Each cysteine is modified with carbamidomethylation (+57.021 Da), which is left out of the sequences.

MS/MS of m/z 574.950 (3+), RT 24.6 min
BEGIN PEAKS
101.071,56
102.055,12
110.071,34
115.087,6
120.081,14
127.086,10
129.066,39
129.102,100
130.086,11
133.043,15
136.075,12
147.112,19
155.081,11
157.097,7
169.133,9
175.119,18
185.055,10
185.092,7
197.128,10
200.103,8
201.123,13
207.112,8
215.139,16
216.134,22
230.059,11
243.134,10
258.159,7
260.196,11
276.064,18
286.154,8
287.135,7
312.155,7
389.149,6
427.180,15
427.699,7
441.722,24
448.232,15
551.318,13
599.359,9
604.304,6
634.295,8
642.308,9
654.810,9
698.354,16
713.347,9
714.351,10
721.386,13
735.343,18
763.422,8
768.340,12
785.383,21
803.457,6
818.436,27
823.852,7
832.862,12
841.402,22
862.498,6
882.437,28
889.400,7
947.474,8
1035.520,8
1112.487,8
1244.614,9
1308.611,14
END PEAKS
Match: GAASKPVDDPSM(+15.99)YQLK
Confidence: 0.99
Mods: oxidation on M12; Cleavages seen: 11 of 15; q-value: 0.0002; Species: Homo sapiens; Residues the ladder does not order: G1-A2, P6-V7, Y13-Q14
Fragment annotation:
m/z 101.07: a_2
m/z 129.07: b_2
m/z 129.10: y_1-18
m/z 130.09: y_1-17
m/z 136.08: imm(Y)
m/z 147.11: y_1
m/z 200.10: b_3
m/z 260.20: y_2
m/z 287.14: b_4
m/z 312.16: int. PVD
m/z 427.18: int. PVDD
m/z 441.72: y_7^2
m/z 551.32: y_4
m/z 654.81: y_11^2
m/z 698.35: y_5
m/z 721.39: y_6-64
m/z 785.38: y_6
m/z 818.44: y_7-64
m/z 841.40: b_9
m/z 882.44: y_7
m/z 1112.49: y_9
m/z 1244.61: y_11-64
m/z 1308.61: y_11

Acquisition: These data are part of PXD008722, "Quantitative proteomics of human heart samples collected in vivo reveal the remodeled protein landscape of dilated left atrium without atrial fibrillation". Taxon: Homo sapiens. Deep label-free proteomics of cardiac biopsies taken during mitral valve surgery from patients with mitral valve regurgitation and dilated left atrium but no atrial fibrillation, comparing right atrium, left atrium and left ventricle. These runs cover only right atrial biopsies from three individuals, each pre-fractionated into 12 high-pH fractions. The sample: material: right atrium biopsy; clinical group: mitral valve regurgitation; fraction: 3. Protease for the digest: trypsin. Fragmentation by HCD; spectra measured on Q Exactive.